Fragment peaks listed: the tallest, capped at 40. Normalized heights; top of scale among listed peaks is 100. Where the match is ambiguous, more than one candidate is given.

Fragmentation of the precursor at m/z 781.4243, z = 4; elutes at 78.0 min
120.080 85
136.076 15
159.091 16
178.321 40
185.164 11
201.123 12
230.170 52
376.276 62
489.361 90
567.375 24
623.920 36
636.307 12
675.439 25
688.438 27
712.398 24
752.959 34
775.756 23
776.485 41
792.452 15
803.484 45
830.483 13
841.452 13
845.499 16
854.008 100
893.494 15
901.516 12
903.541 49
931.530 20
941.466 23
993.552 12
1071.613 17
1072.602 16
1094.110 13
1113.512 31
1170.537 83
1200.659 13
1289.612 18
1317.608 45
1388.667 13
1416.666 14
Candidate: IVDRIDNDGDGFVTTEELK[+229.1629]TWIK[+229.1629]
Certainty: confident
Error: -0.6 ppm | Bonds covered: 15 of 22 | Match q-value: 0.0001 | Source protein: Reticulocalbin-1 (RCN1, Q15293) | Species: Homo sapiens | Stretches of unproven order: I1-D6, N7-D8, G9-D10
Annotation:
120.080 85 imm(F)
136.076 15 none
159.091 16 imm(W)
178.321 40 none
185.164 11 a2
201.123 12 internal VT
230.170 52 cleaved tag
376.276 62 y1
489.361 90 y2
567.375 24 y5(2+)
623.920 36 y6(2+)
636.307 12 none
675.439 25 y3
688.438 27 y7(2+)
712.398 24 b6
752.959 34 y8(2+)
775.756 23 none
776.485 41 y4
792.452 15 none
803.484 45 y9(2+)
830.483 13 none
841.452 13 none
845.499 16 y10-17(2+)
854.008 100 y10(2+)
893.494 15 none
901.516 12 none
903.541 49 y11(2+)
931.530 20 none
941.466 23 b8
993.552 12 none
1071.613 17 none
1072.602 16 none
1094.110 13 none
1113.512 31 b10
1170.537 83 b11
1200.659 13 none
1289.612 18 a12
1317.608 45 b12
1388.667 13 none
1416.666 14 b13

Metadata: The sample originates from Homo sapiens. Recorded for this sample: material: cultured cells. The proteins were cleaved with trypsin. For these measurements the instrument was Orbitrap Fusion Lumos and fragmentation was done by HCD.